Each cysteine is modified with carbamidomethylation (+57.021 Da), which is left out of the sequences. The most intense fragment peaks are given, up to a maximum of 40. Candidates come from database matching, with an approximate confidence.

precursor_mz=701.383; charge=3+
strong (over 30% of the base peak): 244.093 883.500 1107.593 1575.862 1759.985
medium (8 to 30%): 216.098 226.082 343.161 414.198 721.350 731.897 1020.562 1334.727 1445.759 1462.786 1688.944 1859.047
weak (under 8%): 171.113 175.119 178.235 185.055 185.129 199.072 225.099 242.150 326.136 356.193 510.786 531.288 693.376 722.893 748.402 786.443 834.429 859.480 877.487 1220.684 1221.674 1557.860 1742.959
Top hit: NEVAILQNLSHPGVVNLER (confidence 99%)
PTMs: none
Molecular formula: C91H152N28O29
Share of listed intensity explained: 93%
Backbone bonds with an ion: 13 of 18
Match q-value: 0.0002
Neutral mass: 2101.127 Da
Order not shown by the fragments: N1-E2, G13-V15, N16-E18
Fragment assignments:
171.11: int. VA
175.12: y1
185.13: int. AI
216.10: a2
225.10: int. SH
226.08: b2-18
242.15: int. LQ
244.09: b2
326.14: b3-17
343.16: b3
356.19: int. LQN
414.20: b4
510.79: y9(2+)
531.29: y4
722.89: y13-18(2+)
731.90: y13(2+)
786.44: y7
883.50: y8
1020.56: y9
1107.59: y10
1220.68: y11
1334.73: y12
1445.76: y13-17
1462.79: y13
1557.86: y14-18
1575.86: y14
1688.94: y15
1742.96: y16-17
1759.99: y16
1859.05: y17

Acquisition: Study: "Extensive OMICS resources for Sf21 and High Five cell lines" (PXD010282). Organisms in this study: Spodoptera frugiperda and Trichoplusia ni. Recorded for this sample: strain: High Five; material: cells; extract: tryptic peptides, high pH reversed-phase prefractionated; method: MaxQuant Andromeda peak list, HCD FTMS. For digestion, trypsin was used. Fragments with a clear isotope pattern were recalculated as singly charged ions.